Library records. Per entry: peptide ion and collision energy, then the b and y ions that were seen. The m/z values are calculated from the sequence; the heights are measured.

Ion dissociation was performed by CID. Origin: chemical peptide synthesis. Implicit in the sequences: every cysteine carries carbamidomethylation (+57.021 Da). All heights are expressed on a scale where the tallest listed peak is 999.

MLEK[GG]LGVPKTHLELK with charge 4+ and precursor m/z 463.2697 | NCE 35
147.11 10 y1
245.13 120 b2
251.67 10 y4++
260.20 100 y2
322.53 130 y8+++
355.55 30 y9+++
365.20 40 b5++
370.72 20 y6++
370.88 30 b9+++
374.17 80 b3
389.24 20 y3
393.71 10 b6++
412.26 50 y11+++
434.77 220 y7++
443.25 210 b7++
450.25 20 b11+++
483.29 619 y8++
487.95 20 b12+++
491.77 30 b8++
492.97 140 y12+++
502.32 30 y4
530.96 719 b13+++
532.83 50 y9++
535.98 519 y13+++
561.34 340 y10++
568.66 10 b14+++
573.68 999 y14+++
616.31 30 b4
617.88 180 y11++
639.38 20 y5
674.87 20 b11++
729.40 20 b5
731.42 10 b12++
738.95 70 y12++
740.43 50 y6
786.42 30 b6
795.94 10 b13++
803.47 10 y13++
885.49 10 b7

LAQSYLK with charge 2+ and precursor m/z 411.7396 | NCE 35
147.11 30 y1
185.13 280 b2
260.20 20 y2
313.19 50 b3
319.68 110 y5++
355.20 10 y6++
400.22 10 b4
423.26 30 y3
510.29 220 y4
638.35 999 y5
676.37 50 b6
709.39 210 y6

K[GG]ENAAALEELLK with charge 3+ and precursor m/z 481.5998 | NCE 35
147.11 60 y1
243.62 10 b3++
260.20 160 y2
279.14 30 b4++
314.66 440 b5++
316.19 40 y5++
350.17 529 b6++
372.73 609 y6++
373.28 250 y3
406.72 619 b7++
408.25 769 y7++
443.77 150 y8++
471.24 170 b8++
486.23 10 b3
502.32 230 y4
536.31 80 y10++
557.27 400 b4
592.30 240 b10++
628.30 539 b5
631.37 999 y5
648.84 500 b11++
699.34 679 b6
744.45 529 y6
812.43 50 b7
815.49 569 y7
886.52 10 y8

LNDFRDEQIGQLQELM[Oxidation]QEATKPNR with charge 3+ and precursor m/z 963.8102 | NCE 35
386.21 500 y3
514.31 250 y4
615.36 166 y5
686.39 333 y6
761.36 166 b6
815.44 250 y7
843.91 166 b14++
879.94 83 y15++
890.40 166 b7
936.49 999 y16++
1018.46 250 b8
1065.04 83 y18++
1090.53 250 y9
1131.54 416 b9
1188.56 166 b10
1203.61 166 y10
1252.61 166 b21++
1316.62 333 b11
1332.66 166 y11
1429.71 250 b12
1460.72 83 y12
1557.77 83 b13
1686.81 83 b14

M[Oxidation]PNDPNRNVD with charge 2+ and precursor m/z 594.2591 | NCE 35
233.11 37 y2
245.10 123 b2
347.16 12 y3
357.68 37 y6++
359.14 37 b3
421.18 25 b7++
472.22 49 y8++
474.17 542 b4
478.21 284 b8++
503.26 25 y4
520.74 49 y9++
527.74 999 b9++
617.30 25 y5
714.35 863 y6
829.38 185 y7
841.36 99 b7
943.42 173 y8
955.41 62 b8
1040.48 37 y9
1054.47 12 b9

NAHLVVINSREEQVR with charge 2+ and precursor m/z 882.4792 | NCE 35
274.19 24 y2
323.15 439 b3
374.23 24 b7++
402.25 487 y3
436.23 560 b4
452.24 49 y7++
474.77 49 b9++
509.26 24 y8++
531.29 512 y4
535.30 682 b5
552.82 73 b10++
615.33 122 y10++
617.34 195 b11++
634.37 414 b6
660.33 341 y5
664.87 97 y11++
681.86 146 b12++
721.41 73 y12++
745.89 317 b13++
747.45 317 b7
789.94 292 y13++
795.42 244 b14++
816.43 366 y6
825.46 244 y14++
861.49 999 b8
903.46 171 y7
948.53 73 b9
1017.51 122 y8
1104.63 146 b10
1130.59 195 y9
1229.66 122 y10
1233.67 366 b11
1328.73 97 y11
1362.71 536 b12
1441.81 73 y12
1490.77 49 b13
1589.84 487 b14

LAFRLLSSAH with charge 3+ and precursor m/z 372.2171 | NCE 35
156.08 10 y1
157.58 60 y3++
185.13 80 b2
357.74 60 b6++
392.23 20 y7++
401.18 80 y4
465.76 999 y8++
501.28 240 y9++
601.38 10 b5

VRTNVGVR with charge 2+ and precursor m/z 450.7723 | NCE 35
175.12 807 y1
215.64 38 y4++
256.18 135 b2
272.66 38 y5++
274.19 115 y2
285.67 19 b5++
314.18 192 b6++
323.19 38 y6++
331.21 327 y3
357.22 115 b3
363.72 38 b7++
401.24 230 y7++
430.28 346 y4
471.27 115 b4
544.32 230 y5
570.34 230 b5
627.36 442 b6
645.37 960 y6
726.43 999 b7

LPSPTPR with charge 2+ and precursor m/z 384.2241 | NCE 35
211.14 210 b2
235.64 40 y4++
272.17 20 y2
279.16 180 y5++
298.18 90 b3
327.68 999 y6++
373.22 20 y3
470.27 210 y4
557.30 420 y5
654.36 70 y6

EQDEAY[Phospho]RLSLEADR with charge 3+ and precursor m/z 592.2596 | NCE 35
175.12 30 y1
258.11 30 b2
290.15 70 y2
302.16 110 y5++
345.67 50 y6++
361.18 420 y3
373.14 10 b3
402.22 20 y7++
480.27 100 y8++
486.68 40 b7++
490.23 999 y4
502.18 20 b4
543.22 100 b8++
573.22 100 b5
586.73 60 b9++
601.78 390 y9++
603.31 829 y5
637.30 340 y10++
643.28 10 b10++
690.34 430 y6
701.82 150 y11++
707.80 60 b11++
743.32 50 b12++
759.34 699 y12++
800.83 20 b13++
803.43 30 y7
816.24 10 b6
823.36 10 y13++
972.35 40 b7

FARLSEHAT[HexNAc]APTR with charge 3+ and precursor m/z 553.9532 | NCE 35
175.12 20 y1
187.11 30 y3++
373.22 240 y3
374.70 30 y5++
375.21 20 b3
410.21 10 y6++
421.22 999 b7++
444.26 170 y4
456.74 829 b8++
478.74 40 y7++
488.30 80 b4
543.26 160 y8++
575.33 10 b5
586.78 20 y9++
608.80 50 b9++
643.32 20 y10++
644.32 80 b10++
704.37 170 b6
721.37 30 y11++
743.37 40 b12++
748.38 170 y5
819.42 190 y6
841.43 130 b7
1085.52 10 y8

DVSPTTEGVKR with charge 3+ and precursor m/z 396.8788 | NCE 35
215.10 120 b2
302.13 30 b3
444.25 110 y8++
487.77 999 y9++